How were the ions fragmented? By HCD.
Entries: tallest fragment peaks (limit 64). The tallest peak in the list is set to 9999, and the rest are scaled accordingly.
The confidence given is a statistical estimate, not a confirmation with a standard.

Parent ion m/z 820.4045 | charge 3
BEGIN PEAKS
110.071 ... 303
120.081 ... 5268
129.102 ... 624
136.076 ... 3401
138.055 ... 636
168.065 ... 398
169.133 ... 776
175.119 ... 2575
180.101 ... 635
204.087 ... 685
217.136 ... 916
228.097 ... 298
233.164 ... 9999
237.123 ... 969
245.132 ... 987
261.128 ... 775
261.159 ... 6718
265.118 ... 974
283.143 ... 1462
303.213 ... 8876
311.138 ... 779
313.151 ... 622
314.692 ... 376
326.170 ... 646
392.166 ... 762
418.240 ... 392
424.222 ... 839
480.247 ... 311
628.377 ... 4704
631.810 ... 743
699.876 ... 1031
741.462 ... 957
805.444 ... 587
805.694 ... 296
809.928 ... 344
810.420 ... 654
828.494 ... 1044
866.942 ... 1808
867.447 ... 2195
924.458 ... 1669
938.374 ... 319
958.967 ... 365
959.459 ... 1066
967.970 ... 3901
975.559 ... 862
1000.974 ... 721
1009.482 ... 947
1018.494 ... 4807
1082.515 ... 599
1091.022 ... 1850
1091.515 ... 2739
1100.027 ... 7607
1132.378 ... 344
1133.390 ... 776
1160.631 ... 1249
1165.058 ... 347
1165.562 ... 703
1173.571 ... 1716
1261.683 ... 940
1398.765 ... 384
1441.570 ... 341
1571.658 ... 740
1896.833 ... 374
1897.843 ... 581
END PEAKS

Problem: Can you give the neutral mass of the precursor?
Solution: The value is 2458.192 Da, the product of (m/z − 1.00728) and 3.

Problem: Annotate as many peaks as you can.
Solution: y1 = 175.119, y2 = 303.213, y3 = 418.240, y5 = 628.377, y5 2+ = 314.692, y6 = 741.462, y7 = 828.494, y8 = 975.559, y10 = 1160.631, y11 = 1261.683, y12 2+ = 699.876, y14 2+ = 809.928, y15 2+ = 866.942, y16 2+ = 924.458, y17 2+ = 967.970, y18 2+ = 1018.494, y19 2+ = 1100.027, y20 2+ = 1173.571, b2 = 261.159, b3 = 424.222, y17-H2O 2+ = 958.967, y17-NH3 2+ = 959.459, y18-H2O 2+ = 1009.482, y19-H2O 2+ = 1091.022, y19-NH3 2+ = 1091.515, y20-NH3 2+ = 1165.058, a2 = 233.164, int YT-CO = 237.123, int YT = 265.118, int FY-CO = 283.143, int FY = 311.138, int PID = 326.170, imm H = 110.071, imm F = 120.081, imm Y = 136.076, y15 2+ M+1 = 867.447, y20-NH3 2+ M+1 = 1165.562

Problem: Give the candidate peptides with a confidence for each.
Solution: IFYTSDNGYHTGQFSLPIDKR - 99%

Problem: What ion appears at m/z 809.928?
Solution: m/z 809.928 = y14 2+; the last 14 residues (GYHTGQFSLPIDKR), charge 2+.